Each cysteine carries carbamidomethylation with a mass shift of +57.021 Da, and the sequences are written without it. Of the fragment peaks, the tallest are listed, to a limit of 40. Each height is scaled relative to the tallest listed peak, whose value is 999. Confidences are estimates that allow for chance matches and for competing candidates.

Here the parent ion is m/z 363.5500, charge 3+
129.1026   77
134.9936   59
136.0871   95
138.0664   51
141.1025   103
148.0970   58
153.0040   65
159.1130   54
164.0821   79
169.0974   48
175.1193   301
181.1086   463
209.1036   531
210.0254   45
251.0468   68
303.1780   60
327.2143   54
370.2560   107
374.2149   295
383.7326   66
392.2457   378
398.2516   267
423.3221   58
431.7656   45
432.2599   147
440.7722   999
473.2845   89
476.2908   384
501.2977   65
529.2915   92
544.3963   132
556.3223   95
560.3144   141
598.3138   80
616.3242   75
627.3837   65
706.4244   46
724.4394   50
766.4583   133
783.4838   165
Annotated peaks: 175.1193 [y1 +R] | 783.4838 [y6] | 392.2457 [y6++] | 440.7722 [y7++ +P] | 476.2908 [y8++ +A] | 209.1036 [b2 +HA] | 556.3223 [y4-NH3] | 766.4583 [y6-NH3] | 383.7326 [y6-NH3++] | 431.7656 [y7-H2O++] | 432.2599 [y7-NH3++] | 181.1086 [a2] | 141.1025 [int AP-CO] | 169.0974 [int AP] | 706.4244 [int PPLLRE]
Match: HAPPLLRER [0.99]
PTMs: none
Calculated monoisotopic mass: 1087.6251 Da
Precursor error: +2.9 ppm
Organism: Mus musculus
Neutral mass: 1087.628 Da
Order taken from the database: P4-E8

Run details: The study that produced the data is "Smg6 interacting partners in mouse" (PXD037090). The sample was obtained from Mus musculus. Sample conditions: material: testis lysate; treatment: immunoprecipitation with anti-SMG6. Digested with trypsin. Instrument: LTQ Orbitrap Elite, HCD.